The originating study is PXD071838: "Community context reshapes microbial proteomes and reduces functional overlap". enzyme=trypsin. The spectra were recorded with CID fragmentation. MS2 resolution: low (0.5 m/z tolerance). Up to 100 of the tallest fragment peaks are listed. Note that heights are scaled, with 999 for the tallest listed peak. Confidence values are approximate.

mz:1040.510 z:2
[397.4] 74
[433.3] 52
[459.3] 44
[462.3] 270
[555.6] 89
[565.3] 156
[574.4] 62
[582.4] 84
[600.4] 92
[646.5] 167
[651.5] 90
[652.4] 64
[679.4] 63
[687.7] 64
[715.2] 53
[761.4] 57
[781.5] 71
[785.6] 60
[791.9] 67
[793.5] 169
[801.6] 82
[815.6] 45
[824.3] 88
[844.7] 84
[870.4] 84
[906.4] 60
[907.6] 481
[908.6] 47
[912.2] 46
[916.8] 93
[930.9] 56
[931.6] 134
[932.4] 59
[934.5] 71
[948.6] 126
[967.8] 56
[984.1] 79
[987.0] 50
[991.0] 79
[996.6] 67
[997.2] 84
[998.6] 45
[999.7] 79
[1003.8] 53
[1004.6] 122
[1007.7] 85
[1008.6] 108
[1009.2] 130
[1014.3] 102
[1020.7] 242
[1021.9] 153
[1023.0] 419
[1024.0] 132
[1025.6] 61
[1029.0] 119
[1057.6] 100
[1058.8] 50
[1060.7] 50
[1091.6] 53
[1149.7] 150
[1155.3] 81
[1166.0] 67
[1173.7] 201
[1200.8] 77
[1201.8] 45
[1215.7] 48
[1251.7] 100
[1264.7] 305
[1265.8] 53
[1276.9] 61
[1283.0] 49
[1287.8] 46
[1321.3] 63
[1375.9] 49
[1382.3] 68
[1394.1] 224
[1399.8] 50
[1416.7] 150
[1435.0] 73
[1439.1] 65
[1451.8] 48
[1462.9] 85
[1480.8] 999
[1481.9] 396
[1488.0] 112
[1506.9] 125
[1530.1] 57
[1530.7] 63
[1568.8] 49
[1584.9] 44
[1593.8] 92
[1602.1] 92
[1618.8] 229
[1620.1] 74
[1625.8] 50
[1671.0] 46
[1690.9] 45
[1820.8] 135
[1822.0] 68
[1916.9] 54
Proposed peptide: IASTNISEDELNM(ox)AISDIK
Assignment confidence: 0.99
Mods: oxidation on M13 | Elemental formula: C86H146N22O35S | Theoretical neutral mass: 2079.0042 Da | Share of listed intensity explained: 46% | Cleavages seen: 11 of 18 | Species: Butyrivibrio fibrisolvens | Residues whose order the peaks leave open: S3-N5, S7-E8, A14-I15, S16-K19
Explained peaks: 462.3 y4, 646.5 y6, 793.5 y7, 907.6 y8, 1020.7 y9, 1149.7 y10, 1264.7 y11, 1480.8 y13, 1593.8 y14, 948.6 y17(2+), 984.1 y18(2+), 600.4 b6, 931.6 b9, 1060.7 b10, 1173.7 b11, 1287.8 b12, 1618.8 b15, 1375.9 y12-H2O, 1462.9 y13-H2O, 1690.9 y15-NH3, 582.4 b6-H2O, 1416.7 b13-H2O, 1916.9 b18-NH3, 459.3 a5, 908.6 y8 iso1, 1021.9 y9 iso1, 1265.8 y11 iso1, 1481.9 y13 iso1